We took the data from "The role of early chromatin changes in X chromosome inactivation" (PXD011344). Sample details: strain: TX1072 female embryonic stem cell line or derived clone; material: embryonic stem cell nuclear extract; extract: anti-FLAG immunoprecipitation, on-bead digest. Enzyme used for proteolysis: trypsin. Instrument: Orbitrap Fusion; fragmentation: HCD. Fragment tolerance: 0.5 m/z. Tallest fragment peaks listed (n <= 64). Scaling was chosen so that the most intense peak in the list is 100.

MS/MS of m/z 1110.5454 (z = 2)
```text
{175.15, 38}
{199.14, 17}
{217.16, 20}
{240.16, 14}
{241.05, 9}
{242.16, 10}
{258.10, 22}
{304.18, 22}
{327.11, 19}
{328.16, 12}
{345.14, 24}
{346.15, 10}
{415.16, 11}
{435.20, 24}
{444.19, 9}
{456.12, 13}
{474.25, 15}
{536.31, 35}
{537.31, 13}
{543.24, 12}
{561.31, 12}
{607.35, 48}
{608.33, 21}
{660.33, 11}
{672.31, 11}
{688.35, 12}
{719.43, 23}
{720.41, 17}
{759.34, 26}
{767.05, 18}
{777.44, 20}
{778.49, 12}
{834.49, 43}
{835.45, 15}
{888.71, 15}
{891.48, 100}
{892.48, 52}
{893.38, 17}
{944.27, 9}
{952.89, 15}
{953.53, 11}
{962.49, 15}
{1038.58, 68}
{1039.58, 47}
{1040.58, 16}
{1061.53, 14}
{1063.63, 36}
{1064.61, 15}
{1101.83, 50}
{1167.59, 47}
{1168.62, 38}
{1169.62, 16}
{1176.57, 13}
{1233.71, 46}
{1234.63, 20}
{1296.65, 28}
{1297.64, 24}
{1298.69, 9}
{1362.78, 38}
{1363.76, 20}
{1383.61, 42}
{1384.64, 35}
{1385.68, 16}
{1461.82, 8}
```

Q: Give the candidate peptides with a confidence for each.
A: VSEQEDAVEGLTKDTMQLAR - 0.99

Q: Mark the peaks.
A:
175.15,y1
444.19,b4
660.33,a6
688.35,b6
719.43,y6
759.34,b7
767.05,y14++
834.49,y7
835.45,y7 13C
962.49,y8
1063.63,y9
1064.61,y9 13C
1101.83,prec-H2O++
1176.57,y10
1233.71,y11
1234.63,y11 13C
1362.78,y12
1363.76,y12 13C
1461.82,y13

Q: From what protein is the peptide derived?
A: LINE-1 type transposase domain-containing protein 1 (L1td1, Q587J6), residues 582 to 601.

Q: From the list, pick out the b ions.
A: b4, b6 and b7.

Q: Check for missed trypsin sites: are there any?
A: Yes; the enzyme missed 1, after K13.

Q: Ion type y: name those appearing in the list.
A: y1, y6, y7, y8, y9, y10, y11, y12, y13 and y14.